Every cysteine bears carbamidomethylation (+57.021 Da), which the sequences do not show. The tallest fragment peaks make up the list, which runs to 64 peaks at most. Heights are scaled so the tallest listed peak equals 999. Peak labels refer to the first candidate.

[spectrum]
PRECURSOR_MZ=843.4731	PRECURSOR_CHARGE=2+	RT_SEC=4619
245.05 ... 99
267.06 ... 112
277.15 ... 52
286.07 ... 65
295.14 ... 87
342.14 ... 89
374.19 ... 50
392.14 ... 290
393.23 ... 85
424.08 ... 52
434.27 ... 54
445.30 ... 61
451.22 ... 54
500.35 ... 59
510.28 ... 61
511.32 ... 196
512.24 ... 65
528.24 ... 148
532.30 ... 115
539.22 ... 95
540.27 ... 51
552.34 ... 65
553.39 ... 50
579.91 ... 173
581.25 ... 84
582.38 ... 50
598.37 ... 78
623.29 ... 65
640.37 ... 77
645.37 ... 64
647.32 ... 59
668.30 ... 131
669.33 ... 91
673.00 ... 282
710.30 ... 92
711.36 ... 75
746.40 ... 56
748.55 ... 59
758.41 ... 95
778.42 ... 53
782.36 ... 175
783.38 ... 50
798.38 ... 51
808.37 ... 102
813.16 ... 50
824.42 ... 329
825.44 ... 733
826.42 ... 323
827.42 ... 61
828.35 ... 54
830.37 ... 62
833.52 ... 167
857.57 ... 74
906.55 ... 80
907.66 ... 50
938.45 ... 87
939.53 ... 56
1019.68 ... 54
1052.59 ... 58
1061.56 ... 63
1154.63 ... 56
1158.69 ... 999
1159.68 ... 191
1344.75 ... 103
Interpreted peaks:
m/z 445.30: y4
m/z 532.30: y5 +S
m/z 645.37: y6 +I
m/z 758.41: y7 +L
m/z 857.57: y8 +V
m/z 1061.56: y10 +GF
m/z 1158.69: y11 +P
m/z 579.91: y11 2+
m/z 1344.75: y12 +W
m/z 673.00: y12 2+
m/z 342.14: b3 +EIV
m/z 528.24: b4 +W
m/z 1154.63: b10
m/z 510.28: b4-H2O
m/z 500.35: a4
m/z 1159.68: y11 13C
Rank 1: EIVWPGFVLISNGVR, confident, 99%
Mods: none
Elemental formula: C80H124N20O20
Theoretical neutral mass: 1684.9301 Da
Matched intensity: 34%
Cleavages seen: 8 of 14
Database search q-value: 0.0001
Precursor neutral mass: 1684.932 Da
Order not shown by the fragments: E1-V3, G6-F7, N12-R15

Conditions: Species of origin: Trypanosoma brucei brucei TREU927. Recorded for this sample: strain: TREU927; material: affinity-purified mitoribosomal small subunit assembly intermediate. Digestion enzyme: trypsin. Instrument: LTQ Orbitrap Elite. MS2 resolution: low (0.5 m/z tolerance).